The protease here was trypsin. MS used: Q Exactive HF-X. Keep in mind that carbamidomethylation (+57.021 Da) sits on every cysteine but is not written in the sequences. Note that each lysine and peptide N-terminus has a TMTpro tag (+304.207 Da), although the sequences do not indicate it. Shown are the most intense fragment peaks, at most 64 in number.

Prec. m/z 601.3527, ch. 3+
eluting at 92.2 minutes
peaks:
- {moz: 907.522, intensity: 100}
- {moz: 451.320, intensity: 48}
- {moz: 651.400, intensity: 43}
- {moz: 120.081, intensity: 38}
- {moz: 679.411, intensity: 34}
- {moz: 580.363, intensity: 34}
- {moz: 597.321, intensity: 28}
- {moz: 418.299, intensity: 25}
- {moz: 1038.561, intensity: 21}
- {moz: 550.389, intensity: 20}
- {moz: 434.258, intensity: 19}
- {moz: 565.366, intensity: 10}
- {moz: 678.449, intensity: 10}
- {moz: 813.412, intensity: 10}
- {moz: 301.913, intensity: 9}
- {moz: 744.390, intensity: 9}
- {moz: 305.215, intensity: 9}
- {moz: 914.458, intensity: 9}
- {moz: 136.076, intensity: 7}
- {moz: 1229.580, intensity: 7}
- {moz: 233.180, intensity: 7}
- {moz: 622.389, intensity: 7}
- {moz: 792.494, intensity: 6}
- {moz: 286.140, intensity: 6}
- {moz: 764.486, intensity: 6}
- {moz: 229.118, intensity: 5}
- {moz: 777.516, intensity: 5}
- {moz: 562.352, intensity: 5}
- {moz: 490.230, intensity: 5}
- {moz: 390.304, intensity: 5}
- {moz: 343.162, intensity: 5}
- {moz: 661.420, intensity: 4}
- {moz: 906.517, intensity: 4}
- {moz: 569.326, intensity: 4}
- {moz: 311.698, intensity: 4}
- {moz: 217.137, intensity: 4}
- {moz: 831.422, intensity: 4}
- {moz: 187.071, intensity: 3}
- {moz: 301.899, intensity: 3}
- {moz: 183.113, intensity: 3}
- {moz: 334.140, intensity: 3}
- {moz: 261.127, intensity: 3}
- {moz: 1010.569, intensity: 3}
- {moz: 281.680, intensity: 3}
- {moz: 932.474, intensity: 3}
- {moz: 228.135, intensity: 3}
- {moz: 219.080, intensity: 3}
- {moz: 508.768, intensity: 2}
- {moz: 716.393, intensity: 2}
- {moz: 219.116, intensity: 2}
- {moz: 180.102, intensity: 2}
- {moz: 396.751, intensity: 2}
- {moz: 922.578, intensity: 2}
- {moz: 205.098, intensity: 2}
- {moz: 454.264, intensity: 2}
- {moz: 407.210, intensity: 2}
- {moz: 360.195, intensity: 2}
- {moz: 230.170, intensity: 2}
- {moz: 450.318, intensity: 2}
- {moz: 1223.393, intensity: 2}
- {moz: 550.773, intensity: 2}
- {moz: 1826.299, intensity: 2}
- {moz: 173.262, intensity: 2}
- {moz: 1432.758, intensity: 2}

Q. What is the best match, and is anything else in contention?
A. IFGGLDMLAEK
Conf.: confident, 99%

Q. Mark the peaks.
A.
imm(F) 120.081
internal FG 205.098
internal GGL 228.135
internal LD 229.118
y2-H2O++ 281.680
internal GLD 286.140
whole tag 305.215
internal GGLD 343.162
a1+ 390.304
b1+ 418.299
y1+ 451.320
y2-H2O+ 562.352
b2+ 565.366
y2+ 580.363
b3+ 622.389
y3+ 651.400
b4+ 679.411
y4+ 764.486
b5+ 792.494
b6+ 907.522
a7+ 1010.569
b7+ 1038.561

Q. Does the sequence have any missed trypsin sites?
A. It has none.

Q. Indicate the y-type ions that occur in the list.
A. y1, y2, y3 and y4.

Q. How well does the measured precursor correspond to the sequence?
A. The deviation from the calculated m/z of 601.3508 is +3.2 ppm.

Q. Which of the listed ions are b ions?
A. b1, b2, b3, b4, b5, b6 and b7.